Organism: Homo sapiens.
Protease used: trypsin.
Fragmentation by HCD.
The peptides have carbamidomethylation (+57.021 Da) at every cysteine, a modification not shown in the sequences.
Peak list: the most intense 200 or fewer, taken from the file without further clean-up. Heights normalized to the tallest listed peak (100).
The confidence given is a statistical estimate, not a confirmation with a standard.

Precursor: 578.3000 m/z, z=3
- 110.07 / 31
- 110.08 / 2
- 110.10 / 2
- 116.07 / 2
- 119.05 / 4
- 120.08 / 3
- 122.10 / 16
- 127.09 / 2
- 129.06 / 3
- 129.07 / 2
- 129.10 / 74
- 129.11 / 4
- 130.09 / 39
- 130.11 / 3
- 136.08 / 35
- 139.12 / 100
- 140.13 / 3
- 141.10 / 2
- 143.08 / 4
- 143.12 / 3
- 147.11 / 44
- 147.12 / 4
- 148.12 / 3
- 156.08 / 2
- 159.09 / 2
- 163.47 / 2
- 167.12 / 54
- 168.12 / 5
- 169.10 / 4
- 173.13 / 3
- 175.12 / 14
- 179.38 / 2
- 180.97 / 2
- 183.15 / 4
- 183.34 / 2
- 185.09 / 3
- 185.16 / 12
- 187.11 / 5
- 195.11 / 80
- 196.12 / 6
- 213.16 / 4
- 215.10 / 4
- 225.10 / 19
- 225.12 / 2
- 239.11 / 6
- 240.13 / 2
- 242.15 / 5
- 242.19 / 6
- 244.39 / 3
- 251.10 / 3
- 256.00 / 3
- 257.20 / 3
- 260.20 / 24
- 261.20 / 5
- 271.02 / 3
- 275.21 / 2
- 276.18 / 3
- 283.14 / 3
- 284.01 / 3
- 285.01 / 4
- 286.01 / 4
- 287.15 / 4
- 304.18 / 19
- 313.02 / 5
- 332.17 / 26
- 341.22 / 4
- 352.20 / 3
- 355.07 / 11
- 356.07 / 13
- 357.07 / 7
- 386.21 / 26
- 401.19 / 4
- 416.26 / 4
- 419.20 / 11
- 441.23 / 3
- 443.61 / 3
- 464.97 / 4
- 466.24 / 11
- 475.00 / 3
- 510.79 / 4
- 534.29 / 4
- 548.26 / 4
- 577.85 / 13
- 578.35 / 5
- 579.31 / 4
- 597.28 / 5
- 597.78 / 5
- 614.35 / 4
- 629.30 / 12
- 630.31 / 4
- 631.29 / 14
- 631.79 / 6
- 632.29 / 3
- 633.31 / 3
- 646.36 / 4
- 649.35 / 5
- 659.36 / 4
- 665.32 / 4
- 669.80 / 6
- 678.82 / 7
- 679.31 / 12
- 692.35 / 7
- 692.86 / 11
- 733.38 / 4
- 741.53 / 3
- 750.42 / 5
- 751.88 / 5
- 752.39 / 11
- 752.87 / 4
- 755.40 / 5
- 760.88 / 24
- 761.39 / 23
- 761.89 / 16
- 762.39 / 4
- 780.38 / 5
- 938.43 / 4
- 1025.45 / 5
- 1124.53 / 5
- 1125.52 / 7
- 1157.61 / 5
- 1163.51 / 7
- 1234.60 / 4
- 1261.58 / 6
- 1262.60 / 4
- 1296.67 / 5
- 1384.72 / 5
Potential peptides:
#1 [+42.0106]-IGHSFENRPMYVLK	99%
PTMs: acetylation on the N-terminus
Molecular formula: C79H121N21O21S
Calculated mass: 1731.8767 Da
Error: +0.9 ppm
Share of listed intensity explained: 46%
From protein: Carboxypeptidase A4 (CPA4, Q9UI42)
Location: 149-162
Precursor neutral mass: 1731.878 Da
Residues whose order the peaks leave open: I1-G2, F5-E6, N7-R8, P9-V12
Assigned peaks: [(110.07, "imm. H"), (120.08, "imm. F"), (129.10, "y1-H2O"), (129.11, "imm. R"), (130.09, "y1-NH3"), (130.11, "y1-H2O isotope"), (136.08, "imm. Y"), (147.11, "y1"), (148.12, "y1 isotope"), (195.11, "b2-H2O"), (196.12, "b2-H2O isotope"), (242.19, "y2-H2O"), (260.20, "y2"), (261.20, "y2 isotope"), (332.17, "b3-H2O"), (419.20, "b4-H2O"), (510.79, "y8²⁺"), (548.26, "internal RPMY"), (597.28, "b10-H2O²⁺"), (597.78, "b10-H2O²⁺ isotope"), (678.82, "b11-H2O²⁺"), (679.31, "b11-H2O²⁺ isotope"), (692.35, "y11²⁺"), (692.86, "y11²⁺ isotope"), (750.42, "y6"), (751.88, "y12-H2O²⁺"), (760.88, "y12²⁺"), (761.39, "y12²⁺ isotope"), (761.89, "y12²⁺ 2nd isotope"), (762.39, "y12²⁺ 3rd isotope"), (780.38, "y13-H2O²⁺"), (1296.67, "y10")]